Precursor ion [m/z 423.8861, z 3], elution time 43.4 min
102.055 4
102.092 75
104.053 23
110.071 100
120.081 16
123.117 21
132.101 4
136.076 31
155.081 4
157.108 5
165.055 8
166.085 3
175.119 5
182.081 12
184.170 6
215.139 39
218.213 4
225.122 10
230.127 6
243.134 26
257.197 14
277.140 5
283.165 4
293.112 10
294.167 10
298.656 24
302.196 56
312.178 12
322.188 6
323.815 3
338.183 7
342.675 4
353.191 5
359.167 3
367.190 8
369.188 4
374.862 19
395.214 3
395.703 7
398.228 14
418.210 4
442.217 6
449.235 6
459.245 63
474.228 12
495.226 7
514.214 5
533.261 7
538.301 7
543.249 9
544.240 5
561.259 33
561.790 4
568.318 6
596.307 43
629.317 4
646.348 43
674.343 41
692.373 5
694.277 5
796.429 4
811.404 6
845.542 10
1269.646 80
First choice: RWMSLHHRF
Est. probability: 99%
Mods: none
Elemental formula: C58H84N20O11S
Precursor error: +1.2 ppm
Matched intensity: 52%
Backbone bonds with an ion: 6 of 8
From protein: Platelet-activating factor acetylhydrolase IB subunit alpha1 (PAFAH1B3, Q15102)
Residues: 22-30
Species: Homo sapiens
Stretches of unproven order: R1-M3
Peaks accounted for:
104.053: imm. M
110.071: imm. H
120.081: imm. F
166.085: y1
230.127: y3²⁺
298.656: y4²⁺
322.188: y2
338.183: int(SLH)
418.210: prec-NH3³⁺
442.217: y3-NH3
459.245: y3
474.228: b3
533.261: a4
543.249: b4-H2O
544.240: b4-NH3
561.259: b4
596.307: y4
646.348: a5
674.343: b5
796.429: y6
811.404: b6
1269.646: prec

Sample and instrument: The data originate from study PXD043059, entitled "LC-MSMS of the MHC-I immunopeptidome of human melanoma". The sample was prepared from Homo sapiens. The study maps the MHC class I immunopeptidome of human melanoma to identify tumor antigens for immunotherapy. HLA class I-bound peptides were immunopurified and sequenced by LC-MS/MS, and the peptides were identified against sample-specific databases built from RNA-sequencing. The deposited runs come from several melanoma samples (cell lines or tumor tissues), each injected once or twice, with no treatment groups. Sample details: extract: MHC class I immunoprecipitated peptides. Digestion protocol: none (no protease). The mass spectrometer used for acquisition was orbitrap.